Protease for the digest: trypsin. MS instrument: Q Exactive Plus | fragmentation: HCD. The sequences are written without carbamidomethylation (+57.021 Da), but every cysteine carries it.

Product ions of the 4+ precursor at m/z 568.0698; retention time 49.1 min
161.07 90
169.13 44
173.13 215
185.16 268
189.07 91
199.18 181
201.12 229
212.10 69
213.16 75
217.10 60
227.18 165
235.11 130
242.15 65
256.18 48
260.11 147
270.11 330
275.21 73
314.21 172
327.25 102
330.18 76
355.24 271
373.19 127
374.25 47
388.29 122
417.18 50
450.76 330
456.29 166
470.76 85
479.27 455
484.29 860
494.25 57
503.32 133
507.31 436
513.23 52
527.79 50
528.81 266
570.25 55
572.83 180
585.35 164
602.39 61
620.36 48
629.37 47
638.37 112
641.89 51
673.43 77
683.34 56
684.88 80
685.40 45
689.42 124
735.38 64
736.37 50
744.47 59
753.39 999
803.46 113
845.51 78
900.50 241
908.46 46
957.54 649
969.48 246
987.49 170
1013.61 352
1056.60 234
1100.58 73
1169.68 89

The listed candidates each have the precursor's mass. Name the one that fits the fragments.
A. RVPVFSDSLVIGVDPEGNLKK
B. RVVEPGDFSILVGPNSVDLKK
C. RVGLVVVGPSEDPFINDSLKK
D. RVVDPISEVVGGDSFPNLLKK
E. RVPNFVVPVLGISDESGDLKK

Answer B: RVVEPGDFSILVGPNSVDLKK.

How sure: near certain
Ions assigned:
m/z 173.13: int(SI-CO)
m/z 185.16: int(LV-CO)
m/z 199.18: int(IL-CO)
m/z 201.12: int(SI)
m/z 212.10: int(PN)
m/z 213.16: int(LV)
m/z 217.10: int(FS-H2O)
m/z 227.18: int(IL)
m/z 235.11: int(FS)
m/z 256.18: b2
m/z 270.11: int(PGD)
m/z 275.21: y2
m/z 314.21: int(SIL)
m/z 327.25: a3
m/z 355.24: b3
m/z 388.29: y3
m/z 417.18: int(PGDF)
m/z 450.76: y8 2+
m/z 456.29: a4
m/z 470.76: y9-NH3 2+
m/z 479.27: y9 2+
m/z 484.29: b4
m/z 494.25: b9 2+
m/z 503.32: y4
m/z 513.23: int(PNSVD)
m/z 528.81: y10 2+
m/z 585.35: y11 2+
m/z 602.39: y5
m/z 620.36: b6-H2O
m/z 638.37: b6
m/z 641.89: y12 2+
m/z 685.40: y13 2+
m/z 689.42: y6
m/z 735.38: b7-H2O
m/z 753.39: b7
m/z 803.46: y7
m/z 957.54: y9
m/z 969.48: b9-H2O
m/z 987.49: b9
m/z 1056.60: y10
m/z 1100.58: b10
m/z 1169.68: y11
Another precursor seems to contribute: GMMQLMPATASLVARK (3+), giving b2 189.07, y3 374.25, y6 673.43, y7 744.47, y8 845.51, y10 1013.61